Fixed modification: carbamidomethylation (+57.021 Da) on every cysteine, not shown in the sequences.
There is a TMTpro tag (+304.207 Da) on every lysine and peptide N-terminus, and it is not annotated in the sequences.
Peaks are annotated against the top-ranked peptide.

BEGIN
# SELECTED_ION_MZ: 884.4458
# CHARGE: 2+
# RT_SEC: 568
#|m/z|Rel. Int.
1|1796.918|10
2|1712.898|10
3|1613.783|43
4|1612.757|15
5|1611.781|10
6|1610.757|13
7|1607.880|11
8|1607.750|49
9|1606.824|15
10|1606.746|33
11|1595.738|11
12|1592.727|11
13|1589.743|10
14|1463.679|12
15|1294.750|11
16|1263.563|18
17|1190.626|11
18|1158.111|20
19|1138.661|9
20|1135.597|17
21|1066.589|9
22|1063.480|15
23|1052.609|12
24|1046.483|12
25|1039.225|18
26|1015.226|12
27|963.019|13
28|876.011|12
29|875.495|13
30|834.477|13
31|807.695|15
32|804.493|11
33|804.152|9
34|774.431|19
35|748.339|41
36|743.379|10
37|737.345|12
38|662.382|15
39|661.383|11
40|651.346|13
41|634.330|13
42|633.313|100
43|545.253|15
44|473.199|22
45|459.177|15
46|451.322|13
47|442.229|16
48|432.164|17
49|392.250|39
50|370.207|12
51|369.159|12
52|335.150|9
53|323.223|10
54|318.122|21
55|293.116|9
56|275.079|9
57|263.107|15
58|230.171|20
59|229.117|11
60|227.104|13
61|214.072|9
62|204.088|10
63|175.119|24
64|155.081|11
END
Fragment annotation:
- y1 +R, 175.119
- y2 +C, 335.150
- y5 +ALN, 633.313
- y6 +D, 748.339
- y9 +SID, 1063.480
- y11 +AE, 1263.563
- b1 +S, 392.250
- y2-NH3, 318.122
- y3-NH3, 432.164
- y4-NH3, 545.253
- b5-H2O, 774.431
Sequence: SLAESIDDALNCR
ID confidence: 0.99
Not ruled out: none in contention
Elemental formula: C66[13C]7H123N19[15N]2O27S | Calculated monoisotopic mass: 1766.8794 Da | Precursor mass error: -1.3 ppm | Explained intensity: 30% | Backbone bonds with an ion: 7 of 12 | Protein match: IQ motif and SEC7 domain-containing protein 1 (IQSEC1, Q6DN90) | Protein positions: 249-261 | Organism: Homo sapiens | Neutral mass: 1766.877 Da | Residues the ladder does not order: A3-E4, S5-D7, A9-N11

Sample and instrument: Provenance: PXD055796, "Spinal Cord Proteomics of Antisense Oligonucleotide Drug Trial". The sample under study is from Homo sapiens. Sample details: run type: fraction series; material: spinal cord tissue; extract: high-pH reversed-phase peptide fraction; fraction: 62. Cleaved with trypsin. MS instrument: Orbitrap Astral | fragmentation: HCD.